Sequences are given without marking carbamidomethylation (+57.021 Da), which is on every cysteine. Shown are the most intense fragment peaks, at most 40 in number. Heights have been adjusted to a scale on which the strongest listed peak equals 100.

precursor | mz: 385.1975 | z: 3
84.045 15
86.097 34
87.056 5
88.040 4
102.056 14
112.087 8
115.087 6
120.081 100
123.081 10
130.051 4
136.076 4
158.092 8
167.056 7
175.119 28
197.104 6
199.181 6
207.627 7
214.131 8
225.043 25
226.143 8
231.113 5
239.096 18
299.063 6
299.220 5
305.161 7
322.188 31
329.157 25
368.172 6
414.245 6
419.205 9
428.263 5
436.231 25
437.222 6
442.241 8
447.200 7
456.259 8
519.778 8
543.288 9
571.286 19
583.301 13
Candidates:
#1 DGRLEFNFR (confidence 99%)
Mods: none
Monoisotopic mass: 1152.5676 Da
From protein: Putative Vitamin B12 transporter BtuB (NITMOv2_1830, A0A0K2GBC1)
Residues: 245-253
Protein's organism: Nitrospira moscoviensis
Measured neutral mass: 1152.571 Da
Stretches of unproven order: G2-R3
Annotated peaks:
84.045 15 imm(E-18)
86.097 34 imm(L/I)
87.056 5 imm(N)
88.040 4 a(1)
102.056 14 imm(E)
112.087 8 imm(R-17)
115.087 6 ?
120.081 100 imm(F)
123.081 10 ?
130.051 4 ?
136.076 4 ?
158.092 8 y(1)-17
167.056 7 ?
175.119 28 y(1)
197.104 6 ?
199.181 6 ?
207.627 7 ?
214.131 8 internal-GR
225.043 25 ?
226.143 8 ?
231.113 5 ?
239.096 18 ?
299.063 6 ?
299.220 5 ?
305.161 7 y(2)-17
322.188 31 y(2)
329.157 25 b(3)
368.172 6 ?
414.245 6 a(4)
419.205 9 y(3)-17
428.263 5 ?
436.231 25 y(3)
437.222 6 ?
442.241 8 b(4)
447.200 7 ?
456.259 8 internal-GRLE
519.778 8 y(8)^2
543.288 9 a(5)
571.286 19 b(5)
583.301 13 y(4)

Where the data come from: Sample organism: Nitrospira moscoviensis. The sample: strain: M-1; genome: NZ_CP011801.1; material: cells; medium: NOB mineral salts medium with nitrite; setting: membrane bioreactor, steady state; extract: membrane protein fraction (DDM solubilised). Protease used: trypsin. Measured on Q Exactive.